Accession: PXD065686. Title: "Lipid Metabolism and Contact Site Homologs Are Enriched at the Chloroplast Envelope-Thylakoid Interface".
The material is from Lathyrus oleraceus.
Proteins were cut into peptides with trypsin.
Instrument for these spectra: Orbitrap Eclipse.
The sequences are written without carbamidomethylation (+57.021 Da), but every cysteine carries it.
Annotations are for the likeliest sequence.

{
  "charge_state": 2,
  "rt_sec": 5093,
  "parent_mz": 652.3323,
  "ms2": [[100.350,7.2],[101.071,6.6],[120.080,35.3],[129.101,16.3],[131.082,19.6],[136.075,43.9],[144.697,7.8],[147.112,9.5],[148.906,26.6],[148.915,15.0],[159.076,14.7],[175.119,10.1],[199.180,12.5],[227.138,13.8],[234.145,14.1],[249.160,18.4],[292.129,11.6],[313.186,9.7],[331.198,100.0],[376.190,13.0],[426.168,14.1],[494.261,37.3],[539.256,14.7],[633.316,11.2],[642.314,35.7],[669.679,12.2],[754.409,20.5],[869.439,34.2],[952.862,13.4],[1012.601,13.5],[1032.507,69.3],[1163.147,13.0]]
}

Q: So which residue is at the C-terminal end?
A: Lysine [K].

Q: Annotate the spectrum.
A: 147.112: y1, 234.145: y2, 331.198: y3, 494.261: y4, 754.409: y6, 869.439: y7, 1032.507: y8, 159.076: b2, 129.101: y1-H2O, 313.186: y3-H2O, 131.082: a2, 376.190: internal DFL, 426.168: internal YDF, 120.080: Imm-F, 136.075: Imm-Y

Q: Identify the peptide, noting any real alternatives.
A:
1. SAIYDFLYPSK - almost certain

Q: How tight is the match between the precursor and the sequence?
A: The deviation from the calculated m/z of 652.3321 is +0.3 ppm.

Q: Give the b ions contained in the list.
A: b2.

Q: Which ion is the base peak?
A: The peak at m/z 331.198 is assigned to y3, which represents the last 3 residues (PSK), charge 1+.